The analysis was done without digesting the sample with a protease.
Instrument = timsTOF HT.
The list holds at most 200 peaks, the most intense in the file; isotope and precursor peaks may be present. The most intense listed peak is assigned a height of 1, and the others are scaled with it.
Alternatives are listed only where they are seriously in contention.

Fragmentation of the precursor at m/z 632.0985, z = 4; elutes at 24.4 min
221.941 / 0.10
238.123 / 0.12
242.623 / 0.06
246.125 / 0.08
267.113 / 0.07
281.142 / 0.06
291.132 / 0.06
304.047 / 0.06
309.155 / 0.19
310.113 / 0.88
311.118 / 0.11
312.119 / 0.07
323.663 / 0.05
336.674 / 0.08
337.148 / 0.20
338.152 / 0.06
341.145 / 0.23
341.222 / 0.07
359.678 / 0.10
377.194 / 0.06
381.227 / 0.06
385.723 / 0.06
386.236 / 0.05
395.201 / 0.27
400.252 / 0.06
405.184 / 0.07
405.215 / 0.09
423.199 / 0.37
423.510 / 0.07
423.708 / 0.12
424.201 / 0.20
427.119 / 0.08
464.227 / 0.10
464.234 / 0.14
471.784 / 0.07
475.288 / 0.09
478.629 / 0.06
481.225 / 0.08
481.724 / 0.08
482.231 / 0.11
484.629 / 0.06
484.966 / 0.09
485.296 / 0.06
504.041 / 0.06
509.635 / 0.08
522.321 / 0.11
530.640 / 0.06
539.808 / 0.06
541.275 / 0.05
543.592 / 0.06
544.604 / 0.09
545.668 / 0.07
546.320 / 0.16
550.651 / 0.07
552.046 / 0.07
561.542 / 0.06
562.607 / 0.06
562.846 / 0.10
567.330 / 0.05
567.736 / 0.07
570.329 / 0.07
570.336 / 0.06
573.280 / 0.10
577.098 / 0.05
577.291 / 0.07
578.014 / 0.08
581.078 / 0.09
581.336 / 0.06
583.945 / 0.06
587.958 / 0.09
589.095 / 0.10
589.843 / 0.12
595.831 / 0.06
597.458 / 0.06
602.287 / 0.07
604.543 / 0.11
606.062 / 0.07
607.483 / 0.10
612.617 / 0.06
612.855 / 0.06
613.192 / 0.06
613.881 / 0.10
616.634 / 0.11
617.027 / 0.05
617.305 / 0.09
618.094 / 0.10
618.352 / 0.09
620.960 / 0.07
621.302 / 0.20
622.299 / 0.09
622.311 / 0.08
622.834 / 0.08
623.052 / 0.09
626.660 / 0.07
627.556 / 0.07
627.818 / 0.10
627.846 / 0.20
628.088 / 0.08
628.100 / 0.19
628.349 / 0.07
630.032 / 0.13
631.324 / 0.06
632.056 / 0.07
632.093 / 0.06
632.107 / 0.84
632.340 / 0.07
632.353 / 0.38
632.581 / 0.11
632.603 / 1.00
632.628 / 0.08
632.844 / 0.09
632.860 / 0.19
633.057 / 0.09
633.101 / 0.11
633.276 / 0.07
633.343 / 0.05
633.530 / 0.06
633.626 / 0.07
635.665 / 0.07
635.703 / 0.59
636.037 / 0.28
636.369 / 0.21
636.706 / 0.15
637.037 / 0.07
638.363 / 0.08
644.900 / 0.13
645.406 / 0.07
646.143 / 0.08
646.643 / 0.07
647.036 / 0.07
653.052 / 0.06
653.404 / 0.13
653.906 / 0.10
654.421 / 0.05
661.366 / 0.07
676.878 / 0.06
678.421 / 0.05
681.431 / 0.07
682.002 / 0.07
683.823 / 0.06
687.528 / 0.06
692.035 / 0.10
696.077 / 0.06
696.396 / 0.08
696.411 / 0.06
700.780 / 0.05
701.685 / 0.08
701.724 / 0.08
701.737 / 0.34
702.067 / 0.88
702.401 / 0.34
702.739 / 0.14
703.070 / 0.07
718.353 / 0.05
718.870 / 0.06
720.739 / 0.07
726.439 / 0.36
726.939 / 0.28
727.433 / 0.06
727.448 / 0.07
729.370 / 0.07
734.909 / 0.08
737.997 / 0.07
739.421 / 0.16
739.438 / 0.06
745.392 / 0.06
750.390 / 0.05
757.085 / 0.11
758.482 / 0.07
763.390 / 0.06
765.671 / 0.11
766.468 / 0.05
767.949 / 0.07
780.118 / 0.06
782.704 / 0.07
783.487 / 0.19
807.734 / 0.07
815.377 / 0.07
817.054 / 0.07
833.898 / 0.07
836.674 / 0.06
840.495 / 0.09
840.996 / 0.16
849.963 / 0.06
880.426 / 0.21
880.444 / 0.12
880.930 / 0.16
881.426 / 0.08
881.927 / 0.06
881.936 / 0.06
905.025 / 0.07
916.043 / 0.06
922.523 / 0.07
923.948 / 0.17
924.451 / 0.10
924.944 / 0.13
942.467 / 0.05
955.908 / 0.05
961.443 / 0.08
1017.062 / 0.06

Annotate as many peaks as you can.
b3 (310.113), b3 iso1 (311.118), int(PQD) (341.145), b7²⁺ (359.678), a4 (395.201), int(ASKL) (400.252), b4-H2O (405.184), b4 (423.199), b8²⁺ (423.708), b4 iso1 (424.201), y10²⁺ (471.784), y5 (475.288), b9²⁺ (481.225), b9²⁺ iso1 (481.724), y14³⁺ (484.629), y14³⁺ iso1 (484.966), y14³⁺ iso2 (485.296), y15³⁺ (522.321), y6 (546.320), b11-H2O²⁺ (577.291), y12²⁺ (613.881), b6 (621.302), b6 iso1 (622.311), parent-NH3⁴⁺ (627.846), parent-NH3⁴⁺ iso1 (628.100), parent-NH3⁴⁺ iso2 (628.349), y18³⁺ (635.703), y18³⁺ iso1 (636.037), y18³⁺ iso2 (636.369), y18³⁺ iso3 (636.706), y20³⁺ (701.737), b7 (718.353), y14²⁺ (726.439), y14²⁺ iso1 (726.939), y21³⁺ (739.421), y8 (758.482), y16²⁺ (840.495), y16²⁺ iso1 (840.996), b9 (961.443), b19-H2O²⁺ (1017.062)

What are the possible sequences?
* GDHIPTPQDLPQRKPSLVASKLAG | near certain

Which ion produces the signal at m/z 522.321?
Ion: y15³⁺. m/z: 522.321. Corresponds to the last 15 residues (LPQRKPSLVASKLAG), charge 3+.

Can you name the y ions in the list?
y5, y6, y8, y10, y12, y14, y15, y16, y18, y20 and y21.